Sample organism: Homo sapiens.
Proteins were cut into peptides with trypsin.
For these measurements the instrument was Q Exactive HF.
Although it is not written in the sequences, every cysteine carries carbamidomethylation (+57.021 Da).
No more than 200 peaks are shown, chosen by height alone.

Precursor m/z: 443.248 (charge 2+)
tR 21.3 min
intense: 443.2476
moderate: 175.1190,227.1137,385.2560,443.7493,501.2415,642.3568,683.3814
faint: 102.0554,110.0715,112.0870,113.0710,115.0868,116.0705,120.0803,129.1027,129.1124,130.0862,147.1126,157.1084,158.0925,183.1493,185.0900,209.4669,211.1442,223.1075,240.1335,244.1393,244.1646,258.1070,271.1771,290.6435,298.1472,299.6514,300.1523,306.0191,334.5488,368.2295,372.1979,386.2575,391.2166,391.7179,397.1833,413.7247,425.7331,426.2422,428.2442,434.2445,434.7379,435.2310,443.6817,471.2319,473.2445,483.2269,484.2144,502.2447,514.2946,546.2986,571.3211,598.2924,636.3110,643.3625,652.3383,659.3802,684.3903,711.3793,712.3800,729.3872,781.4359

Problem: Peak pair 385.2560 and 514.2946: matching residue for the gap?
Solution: They sit 129.0386 apart, and that matches glutamate (E) (residue mass 129.0426).

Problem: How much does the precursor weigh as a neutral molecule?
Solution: A neutral mass of 884.481 Da follows from (m/z − 1.00728) × 2.

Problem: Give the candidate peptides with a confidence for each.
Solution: SRAGEPLR (confidence 0.99)

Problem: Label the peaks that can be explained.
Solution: [(443.2476, "prec^2"), (443.7493, "prec^2 iso1"), (175.1190, "y1"), (501.2415, "b5"), (642.3568, "y6"), (385.2560, "y3"), (683.3814, "a7"), (227.1137, "b2-NH3"), (299.6514, "b6^2"), (711.3793, "b7"), (571.3211, "y5"), (473.2445, "a5"), (158.0925, "y1-NH3"), (391.2166, "y7-NH3^2"), (368.2295, "y3-NH3"), (244.1393, "b2"), (502.2447, "b5 iso1"), (434.2445, "prec-H2O^2"), (598.2924, "b6"), (112.0870, "immonium R-NH3"), (684.3903, "a7 iso1"), (643.3625, "y6 iso1"), (712.3800, "b7 iso1"), (434.7379, "prec-NH3^2"), (781.4359, "y7-NH3"), (386.2575, "y3 iso1"), (484.2144, "b5-NH3"), (183.1493, "int PL-CO"), (129.1124, "immonium R"), (271.1771, "y2-NH3"), (372.1979, "b4"), (298.1472, "b3-NH3"), (211.1442, "int PL"), (157.1084, "y1-H2O"), (514.2946, "y4"), (290.6435, "b6-H2O^2"), (258.1070, "int AGE"), (391.7179, "y7-NH3^2 iso1"), (102.0554, "immonium E"), (300.1523, "b6^2 iso1"), (483.2269, "b5-H2O")]

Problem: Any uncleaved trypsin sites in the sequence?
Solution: 1 found, after R2.